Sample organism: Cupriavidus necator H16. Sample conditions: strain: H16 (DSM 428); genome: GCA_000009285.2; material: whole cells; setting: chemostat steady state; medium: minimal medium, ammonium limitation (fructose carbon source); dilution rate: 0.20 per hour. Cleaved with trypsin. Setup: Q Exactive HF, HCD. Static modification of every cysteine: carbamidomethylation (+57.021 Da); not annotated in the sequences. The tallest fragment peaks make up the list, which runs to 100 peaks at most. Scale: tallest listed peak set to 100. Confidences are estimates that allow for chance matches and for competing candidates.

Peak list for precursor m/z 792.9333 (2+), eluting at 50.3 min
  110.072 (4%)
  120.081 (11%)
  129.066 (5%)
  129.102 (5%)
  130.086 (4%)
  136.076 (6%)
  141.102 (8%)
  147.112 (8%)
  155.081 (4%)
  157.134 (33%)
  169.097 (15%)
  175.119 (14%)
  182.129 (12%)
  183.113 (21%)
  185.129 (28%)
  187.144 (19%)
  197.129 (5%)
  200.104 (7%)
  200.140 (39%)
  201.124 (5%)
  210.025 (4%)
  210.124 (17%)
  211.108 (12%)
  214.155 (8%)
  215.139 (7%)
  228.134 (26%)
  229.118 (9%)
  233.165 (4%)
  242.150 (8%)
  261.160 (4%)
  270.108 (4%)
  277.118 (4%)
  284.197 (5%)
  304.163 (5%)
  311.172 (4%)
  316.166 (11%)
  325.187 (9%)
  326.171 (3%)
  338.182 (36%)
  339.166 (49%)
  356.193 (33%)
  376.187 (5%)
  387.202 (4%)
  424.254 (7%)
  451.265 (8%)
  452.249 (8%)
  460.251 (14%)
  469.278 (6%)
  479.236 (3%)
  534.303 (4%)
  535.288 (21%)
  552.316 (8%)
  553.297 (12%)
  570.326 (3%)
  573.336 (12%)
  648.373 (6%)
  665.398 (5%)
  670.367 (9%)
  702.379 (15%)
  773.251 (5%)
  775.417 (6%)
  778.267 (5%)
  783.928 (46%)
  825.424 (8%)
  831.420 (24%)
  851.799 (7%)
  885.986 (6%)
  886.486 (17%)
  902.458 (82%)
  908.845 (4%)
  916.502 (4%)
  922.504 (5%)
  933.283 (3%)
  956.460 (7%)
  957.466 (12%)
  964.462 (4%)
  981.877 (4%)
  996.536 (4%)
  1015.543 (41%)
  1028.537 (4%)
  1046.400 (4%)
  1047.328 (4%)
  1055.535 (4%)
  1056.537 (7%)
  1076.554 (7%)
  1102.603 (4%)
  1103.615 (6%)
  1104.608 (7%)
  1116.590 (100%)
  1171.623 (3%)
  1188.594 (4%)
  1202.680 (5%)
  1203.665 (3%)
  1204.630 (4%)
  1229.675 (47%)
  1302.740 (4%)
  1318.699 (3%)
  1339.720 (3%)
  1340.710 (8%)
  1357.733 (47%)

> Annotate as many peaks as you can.
175.12 is y1 +R, 304.16 is y2 +E, 460.25 is y4 +GV, 573.34 is y5 +L, 702.38 is y6 +E, 831.42 is y7 +E, 902.46 is y8 +A, 1015.54 is y9 +I, 1116.59 is y10 +T, 1229.68 is y11 +I, 1357.73 is y12 +Q, 228.13 is b2 +QV, 356.19 is b3 +Q, 469.28 is b4 +I, 570.33 is b5 +T, 1339.72 is y12-H2O, 1340.71 is y12-NH3, 670.37 is y12-H2O^2, 210.12 is b2-H2O, 211.11 is b2-NH3, 338.18 is b3-H2O, 339.17 is b3-NH3, 451.27 is b4-H2O, 452.25 is b4-NH3, 552.32 is b5-H2O, 553.30 is b5-NH3, 665.40 is b6-H2O, 200.14 is a2, 783.93 is p-H2O^2, 157.13 is int IA-CO, 185.13 is int IA, 187.14 is int IT-CO, 197.13 is int IT-H2O, 201.12 is int VE-CO, 214.16 is int QI-CO, 215.14 is int IT, 229.12 is int VE, 242.15 is int QI

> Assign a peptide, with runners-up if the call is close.
QVQITIAEELGVER
Posterior probability: 99%
Alternatives: none in contention